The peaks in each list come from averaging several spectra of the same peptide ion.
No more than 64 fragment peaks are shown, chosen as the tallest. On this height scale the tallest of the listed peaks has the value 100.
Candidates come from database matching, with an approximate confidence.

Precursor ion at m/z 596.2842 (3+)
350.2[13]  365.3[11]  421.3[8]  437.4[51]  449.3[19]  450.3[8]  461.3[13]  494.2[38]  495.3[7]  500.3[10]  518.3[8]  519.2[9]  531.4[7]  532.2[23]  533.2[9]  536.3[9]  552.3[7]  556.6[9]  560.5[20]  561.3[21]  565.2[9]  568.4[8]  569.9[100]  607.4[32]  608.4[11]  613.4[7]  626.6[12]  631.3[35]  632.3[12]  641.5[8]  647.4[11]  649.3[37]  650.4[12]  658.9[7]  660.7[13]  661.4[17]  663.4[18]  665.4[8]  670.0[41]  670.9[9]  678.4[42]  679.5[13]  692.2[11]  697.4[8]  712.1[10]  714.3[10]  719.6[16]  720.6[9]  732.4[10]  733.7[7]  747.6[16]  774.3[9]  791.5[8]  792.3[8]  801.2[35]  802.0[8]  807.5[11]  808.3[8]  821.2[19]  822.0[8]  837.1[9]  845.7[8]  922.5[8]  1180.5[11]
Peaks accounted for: [(365.3, "y3 +AFK"), (494.2, "y4 +E"), (607.4, "y5 +L"), (678.4, "y6 +A"), (807.5, "y7 +E"), (922.5, "y8 +D"), (569.9, "y10^2+ +TD"), (626.6, "y11^2+ +I"), (670.0, "y12^2+ +S"), (719.6, "y13^2+ +V"), (801.2, "y14^2+ +Y"), (350.2, "b3 +ADY"), (449.3, "b4 +V"), (536.3, "b5 +S"), (649.3, "b6 +I"), (1180.5, "b11"), (647.4, "b12^2+ +L"), (712.1, "b13^2+ +E"), (747.6, "b14^2+ +A"), (821.2, "b15^2+ +F"), (518.3, "b5-18"), (631.3, "b6-18"), (732.4, "b7-18"), (421.3, "a4"), (519.2, "y9^2+ or b5-17"), (495.3, "y4 13C"), (608.4, "y5 13C"), (632.3, "b6-18 13C"), (650.4, "b6 13C"), (679.5, "y6 13C")]
Best match: ADYVSITDDEALEAFK (0.99)
Mods: none
Chemical formula: C79H119N17O30
Calculated mass: 1785.8309 Da
Matched intensity: 61%
Cleavages seen: 13 of 15
Organism: Escherichia coli

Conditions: Origin (species): Escherichia coli. These are CID spectra. Fragment m/z values are accurate only to about 0.5.